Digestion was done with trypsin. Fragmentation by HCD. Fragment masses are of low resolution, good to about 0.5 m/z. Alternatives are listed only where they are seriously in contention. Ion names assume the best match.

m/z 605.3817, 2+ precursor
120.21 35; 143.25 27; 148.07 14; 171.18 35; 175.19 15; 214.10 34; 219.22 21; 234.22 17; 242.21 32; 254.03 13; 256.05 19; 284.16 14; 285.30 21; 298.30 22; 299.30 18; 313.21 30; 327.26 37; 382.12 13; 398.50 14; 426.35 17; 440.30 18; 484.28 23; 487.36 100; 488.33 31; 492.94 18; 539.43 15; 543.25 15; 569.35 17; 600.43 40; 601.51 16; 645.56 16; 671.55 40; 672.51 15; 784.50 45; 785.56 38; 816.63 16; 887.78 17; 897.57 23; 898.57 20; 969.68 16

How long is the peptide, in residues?
Residue count: 13.

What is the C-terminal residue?
K, lysine.

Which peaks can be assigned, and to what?
- y2 +SK, 234.22
- y5 +PGV, 487.36
- y6 +L, 600.43
- y7 +A, 671.55
- y8 +L, 784.50
- y9 +L, 897.57
- b2 +VA, 171.18
- b3 +A, 242.21
- b4 +A, 313.21
- b5 +L, 426.35
- b6 +L, 539.43
- a2, 143.25
- a3, 214.10
- a4, 285.30
- y5 M+1, 488.33
- y6 M+1, 601.51
- y7 M+1, 672.51

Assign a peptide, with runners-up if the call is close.
VAAALLALPGVSK
Assignment confidence: 0.99

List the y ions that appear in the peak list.
y2, y5, y6, y7, y8 and y9.

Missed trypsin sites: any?
No, none.

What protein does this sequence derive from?
Heavy-metal-associated domain-containing protein (DR_1479, Q9RUB2), residues 26 to 38.

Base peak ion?
For m/z 487.36, the assignment is y5: the last 5 residues (PGVSK), charge 1+.